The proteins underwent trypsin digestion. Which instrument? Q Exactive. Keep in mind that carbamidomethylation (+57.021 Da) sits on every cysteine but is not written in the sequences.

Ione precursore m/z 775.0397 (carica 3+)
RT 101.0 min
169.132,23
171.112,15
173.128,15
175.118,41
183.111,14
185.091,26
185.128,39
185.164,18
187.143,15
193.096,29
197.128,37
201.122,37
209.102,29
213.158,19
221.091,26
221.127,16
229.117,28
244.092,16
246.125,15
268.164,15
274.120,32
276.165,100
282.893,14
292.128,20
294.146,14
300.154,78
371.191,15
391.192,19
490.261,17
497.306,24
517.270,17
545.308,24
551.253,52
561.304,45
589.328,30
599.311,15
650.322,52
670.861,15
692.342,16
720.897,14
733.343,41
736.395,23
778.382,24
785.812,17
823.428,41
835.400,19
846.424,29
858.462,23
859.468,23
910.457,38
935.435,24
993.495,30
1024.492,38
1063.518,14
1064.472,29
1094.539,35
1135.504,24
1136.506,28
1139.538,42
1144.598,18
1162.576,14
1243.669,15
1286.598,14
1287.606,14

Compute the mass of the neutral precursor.
Result 2322.097 Da; calc: (m/z − 1.00728) × 3.

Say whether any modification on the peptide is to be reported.
Affirmative: deamidation on N13.

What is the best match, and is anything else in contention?
AHGDGLVQGTTFN[Deamidated]NSSFVVDTR
P(correct): 95%

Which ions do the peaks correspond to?
276.165 y2, 650.322 b7, 551.253 b6, 1139.538 y10, 823.428 y7, 175.118 y1, 1024.492 y9, 910.457 y8, 589.328 y5, 209.102 b2, 778.382 b8, 736.395 y6, 835.400 b9, 391.192 y3, 490.261 y4, 1287.606 y11 M+1, 1286.598 y11

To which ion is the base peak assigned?
The ion at m/z 276.165 is y2, corresponding to the last 2 residues (TR), charge 1+.